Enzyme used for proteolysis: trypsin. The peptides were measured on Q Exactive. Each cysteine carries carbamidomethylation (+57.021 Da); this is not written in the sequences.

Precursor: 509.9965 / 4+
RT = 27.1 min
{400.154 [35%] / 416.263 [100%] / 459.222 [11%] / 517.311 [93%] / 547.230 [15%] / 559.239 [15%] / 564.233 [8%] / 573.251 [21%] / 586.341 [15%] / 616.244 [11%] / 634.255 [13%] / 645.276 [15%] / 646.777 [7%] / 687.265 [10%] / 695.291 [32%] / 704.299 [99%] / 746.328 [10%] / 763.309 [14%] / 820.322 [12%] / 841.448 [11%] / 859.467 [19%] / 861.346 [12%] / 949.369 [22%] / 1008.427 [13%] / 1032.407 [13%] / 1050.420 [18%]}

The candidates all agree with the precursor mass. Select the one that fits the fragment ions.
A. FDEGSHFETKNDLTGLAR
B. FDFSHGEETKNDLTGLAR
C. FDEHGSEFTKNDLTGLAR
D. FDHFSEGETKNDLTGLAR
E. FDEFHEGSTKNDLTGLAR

FDHFSEGETKNDLTGLAR, listed as D.

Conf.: confident
Assignments: [(400.154, "b3"), (416.263, "y4"), (459.222, "internal-TKND"), (517.311, "y5"), (547.230, "b4"), (616.244, "b5-H2O"), (634.255, "b5"), (646.777, "b11++"), (695.291, "b12-H2O++"), (704.299, "b12++"), (763.309, "b6"), (820.322, "b7"), (841.448, "y8-H2O"), (859.467, "y8"), (949.369, "b8"), (1032.407, "b9-H2O"), (1050.420, "b9")]